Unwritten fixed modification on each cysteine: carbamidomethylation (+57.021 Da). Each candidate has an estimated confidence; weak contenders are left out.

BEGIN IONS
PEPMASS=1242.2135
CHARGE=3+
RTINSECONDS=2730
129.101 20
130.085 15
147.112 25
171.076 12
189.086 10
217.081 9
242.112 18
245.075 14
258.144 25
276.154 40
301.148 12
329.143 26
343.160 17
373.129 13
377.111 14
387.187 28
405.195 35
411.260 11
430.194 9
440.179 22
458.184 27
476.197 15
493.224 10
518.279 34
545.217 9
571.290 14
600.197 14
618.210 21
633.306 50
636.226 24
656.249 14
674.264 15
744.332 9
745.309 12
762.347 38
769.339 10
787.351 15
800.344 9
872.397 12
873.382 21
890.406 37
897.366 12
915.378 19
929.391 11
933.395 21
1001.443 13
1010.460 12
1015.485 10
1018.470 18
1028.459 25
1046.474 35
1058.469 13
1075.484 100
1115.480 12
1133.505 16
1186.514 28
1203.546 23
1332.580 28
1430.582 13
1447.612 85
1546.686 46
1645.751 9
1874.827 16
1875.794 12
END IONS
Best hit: STASECPSLLSTTAEDSLGGDVVDEQGQQEDLEEK (high, 99%)
Mods: only the fixed ones
Formula: C150H242N40O68S
Calculated monoisotopic mass: 3723.6429 Da
Share of listed intensity explained: 82%
Backbone bonds with an ion: 21 of 34
Protein: Interferon-related developmental regulator 2 (IFRD2, Q12894)
Protein's organism: Homo sapiens
Neutral mass: 3723.619 Da
Peaks accounted for:
129.10 → y1-H2O+
130.09 → y1-NH3+
147.11 → y1+
171.08 → b2-H2O+
189.09 → b2+
217.08 → int(SE)
242.11 → b3-H2O+
245.08 → int(ED)
258.14 → y2-H2O+
276.15 → y2+
329.14 → b4-H2O+
343.16 → int(LGGD)
377.11 → int(SEC)
387.19 → y3-H2O+
405.20 → y3+
411.26 → int(PSLL)
458.18 → b5-H2O+
476.20 → b5+
518.28 → y4+
618.21 → b6-H2O+
633.31 → y5+
636.23 → b6+
744.33 → y6-H2O+
762.35 → y6+
872.40 → y7-H2O+
873.38 → y7-NH3+
890.41 → y7+
915.38 → b9-H2O+
929.39 → y17-NH3++
933.40 → b9+
1001.44 → y8-NH3+
1018.47 → y8+
1028.46 → b10-H2O+
1046.47 → b10+
1075.48 → y9+
1133.51 → b11+
1186.51 → y10-NH3+
1203.55 → y10+
1332.58 → y11+
1430.58 → y12-NH3+
1447.61 → y12+
1546.69 → y13+
1645.75 → y14+
1874.83 → y17+

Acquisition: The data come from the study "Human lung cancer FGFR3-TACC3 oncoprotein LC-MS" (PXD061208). The sample is from Homo sapiens. Conditions of this sample: strain: A549; material: cell lysate immunoprecipitate; extract: anti-FLAG immunoprecipitation. Digested with trypsin. MS instrument: Orbitrap Exploris 480 | fragmentation: HCD.